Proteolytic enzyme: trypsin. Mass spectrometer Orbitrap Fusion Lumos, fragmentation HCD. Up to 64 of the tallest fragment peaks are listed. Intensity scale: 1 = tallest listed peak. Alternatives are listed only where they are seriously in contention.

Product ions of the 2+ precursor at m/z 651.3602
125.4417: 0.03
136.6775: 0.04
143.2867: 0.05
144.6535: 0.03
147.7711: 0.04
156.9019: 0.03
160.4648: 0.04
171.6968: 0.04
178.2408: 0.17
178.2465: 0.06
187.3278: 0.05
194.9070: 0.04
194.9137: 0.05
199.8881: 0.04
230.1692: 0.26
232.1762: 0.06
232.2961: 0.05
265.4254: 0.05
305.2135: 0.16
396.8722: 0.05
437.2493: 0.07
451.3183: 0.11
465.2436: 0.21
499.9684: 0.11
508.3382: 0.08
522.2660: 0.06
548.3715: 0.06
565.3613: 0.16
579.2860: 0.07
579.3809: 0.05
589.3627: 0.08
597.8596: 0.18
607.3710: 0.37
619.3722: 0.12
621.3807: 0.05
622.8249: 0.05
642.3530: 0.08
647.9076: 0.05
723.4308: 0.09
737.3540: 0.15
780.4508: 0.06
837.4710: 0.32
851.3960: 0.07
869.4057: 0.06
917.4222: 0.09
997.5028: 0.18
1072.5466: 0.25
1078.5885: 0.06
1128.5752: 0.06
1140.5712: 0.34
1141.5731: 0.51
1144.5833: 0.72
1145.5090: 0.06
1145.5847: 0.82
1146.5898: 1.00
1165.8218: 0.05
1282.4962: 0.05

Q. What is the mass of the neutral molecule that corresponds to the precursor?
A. Taking the proton mass 1.00728 off the m/z and then multiplying by 2 gives 1300.706 Da.

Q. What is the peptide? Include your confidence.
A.
#1 (+304.21)-C(+57.02)GGASGGK(+304.21) | almost certain, 99%

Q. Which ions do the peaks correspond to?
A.
intact tag: 305.2135
a1: 437.2493
y1: 451.3183
b1: 465.2436
y2: 508.3382
b2: 522.2660
y3: 565.3613
b3: 579.2860
parent-H2O++: 642.3530
y5: 723.4308
b5: 737.3540
y6: 780.4508
y7: 837.4710
b7: 851.3960